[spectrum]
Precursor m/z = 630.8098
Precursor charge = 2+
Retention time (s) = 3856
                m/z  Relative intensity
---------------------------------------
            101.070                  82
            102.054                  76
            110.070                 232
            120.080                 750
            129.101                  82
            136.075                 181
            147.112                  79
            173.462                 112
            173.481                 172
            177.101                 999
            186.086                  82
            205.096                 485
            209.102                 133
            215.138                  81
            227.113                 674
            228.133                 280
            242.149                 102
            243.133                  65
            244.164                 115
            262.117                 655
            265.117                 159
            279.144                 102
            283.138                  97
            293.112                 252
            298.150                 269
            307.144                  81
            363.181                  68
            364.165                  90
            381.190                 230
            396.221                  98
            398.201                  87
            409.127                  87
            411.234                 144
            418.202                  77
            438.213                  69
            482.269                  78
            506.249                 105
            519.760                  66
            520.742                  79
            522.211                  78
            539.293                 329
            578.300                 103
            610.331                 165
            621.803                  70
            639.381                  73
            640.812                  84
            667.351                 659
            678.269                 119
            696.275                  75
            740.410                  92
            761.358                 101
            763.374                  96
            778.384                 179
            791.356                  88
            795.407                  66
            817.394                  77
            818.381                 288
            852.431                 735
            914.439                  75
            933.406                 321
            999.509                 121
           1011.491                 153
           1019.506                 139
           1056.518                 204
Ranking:
* GFGFGQGAGALAHA | 0.99
Mods: none; Formula: C57H81N17O16; Mass error: +0.3 ppm; Intensity explained: 61%; Cleavages seen: 11 of 13; Precursor neutral mass: 1259.605 Da; Residues the ladder does not order: G1-F2, H13-A14
Matched peaks:
| m/z | ion |
|---|---|
| 101.07 | immonium Q |
| 110.07 | immonium H |
| 120.08 | immonium F |
| 177.10 | a2 |
| 186.09 | int GQ |
| 205.10 | b2 |
| 209.10 | y2-H2O |
| 227.11 | y2 |
| 242.15 | int GAL |
| 262.12 | b3 |
| 298.15 | y3 |
| 398.20 | y9++ |
| 411.23 | y4 |
| 418.20 | y10-NH3++ |
| 482.27 | y5 |
| 539.29 | y6 |
| 610.33 | y7 |
| 621.80 | parent-H2O++ |
| 667.35 | y8 |
| 778.38 | y9-NH3 |
| 795.41 | y9 |
| 852.43 | y10 |
| 999.51 | y11 |
| 1056.52 | y12 |

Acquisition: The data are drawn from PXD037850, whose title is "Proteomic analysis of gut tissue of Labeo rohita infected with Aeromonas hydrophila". The sample was sourced from Labeo rohita. Sample details: material: intestine tissue; treatment: vehicle (PBS injection); time: 48 hours post infection. The peptides come from proteins digested with trypsin. Fragmentation by HCD; spectra measured on Orbitrap Fusion.